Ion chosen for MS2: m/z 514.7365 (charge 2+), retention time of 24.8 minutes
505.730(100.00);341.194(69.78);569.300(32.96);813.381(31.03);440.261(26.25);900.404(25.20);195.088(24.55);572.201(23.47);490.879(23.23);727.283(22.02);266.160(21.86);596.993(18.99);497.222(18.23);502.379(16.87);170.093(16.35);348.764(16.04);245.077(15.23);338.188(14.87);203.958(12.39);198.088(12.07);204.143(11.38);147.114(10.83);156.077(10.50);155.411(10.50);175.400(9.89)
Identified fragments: y1 +K 147.114; y3 +GH 341.194; y4 +V 440.261; y5 +E 569.300; y7 +DE 813.381; y8 +S 900.404; y2-H2O 266.160; b2-H2O 198.088; b7-H2O 727.283; precursor-H2O 2+ 505.730; internal GH 195.088; internal DE 245.077
Best match: QSDEEVGHK
ID confidence: secure
Mods: none; Molecular formula: C41H65N13O18; Precursor mass error: +1.4 ppm; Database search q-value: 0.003; Observed mass: 1027.458 Da

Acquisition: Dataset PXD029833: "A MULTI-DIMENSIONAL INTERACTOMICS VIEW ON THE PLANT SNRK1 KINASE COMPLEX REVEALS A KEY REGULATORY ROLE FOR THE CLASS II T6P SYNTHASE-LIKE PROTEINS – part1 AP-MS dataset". Source species: Arabidopsis thaliana. The proteins had been digested by trypsin.